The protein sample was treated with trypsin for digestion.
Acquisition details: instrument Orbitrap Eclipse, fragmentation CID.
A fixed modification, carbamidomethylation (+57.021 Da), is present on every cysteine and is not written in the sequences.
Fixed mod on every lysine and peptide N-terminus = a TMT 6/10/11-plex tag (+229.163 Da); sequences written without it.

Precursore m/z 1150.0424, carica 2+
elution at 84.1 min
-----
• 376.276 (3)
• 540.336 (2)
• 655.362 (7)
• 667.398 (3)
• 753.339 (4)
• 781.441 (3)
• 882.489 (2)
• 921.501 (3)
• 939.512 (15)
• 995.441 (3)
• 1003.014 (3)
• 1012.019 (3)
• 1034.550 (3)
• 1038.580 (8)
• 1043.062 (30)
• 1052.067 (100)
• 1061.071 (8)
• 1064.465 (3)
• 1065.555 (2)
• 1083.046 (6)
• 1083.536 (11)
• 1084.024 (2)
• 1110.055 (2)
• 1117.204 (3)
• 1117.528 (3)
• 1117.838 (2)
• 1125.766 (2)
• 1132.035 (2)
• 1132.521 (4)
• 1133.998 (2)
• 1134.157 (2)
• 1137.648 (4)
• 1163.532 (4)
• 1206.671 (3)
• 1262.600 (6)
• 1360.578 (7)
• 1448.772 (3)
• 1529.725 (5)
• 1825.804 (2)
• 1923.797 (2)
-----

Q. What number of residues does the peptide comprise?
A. Number of residues: 15.

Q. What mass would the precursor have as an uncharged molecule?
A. 2298.070 Da [(m/z − 1.00728) × 2].

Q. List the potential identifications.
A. IQS(+79.97)DQNS(+79.97)VVGTNYQK
How sure: 99%
Alternatives: none close

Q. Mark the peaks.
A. 376.276 y1+; 540.336 b3-H3PO4+; 655.362 b4-H3PO4+; 667.398 y3+; 753.339 b4+; 781.441 y4+; 882.489 y5+; 921.501 y6-H2O+; 939.512 y6+; 995.441 b6+; 1038.580 y7+; 1064.465 b7-H3PO4+; 1137.648 y8+; 1163.532 b8-H3PO4+; 1206.671 y9-H3PO4+; 1262.600 b9-H3PO4+; 1360.578 b9+; 1448.772 y11-H3PO4+; 1529.725 y11-NH3+; 1923.797 b14+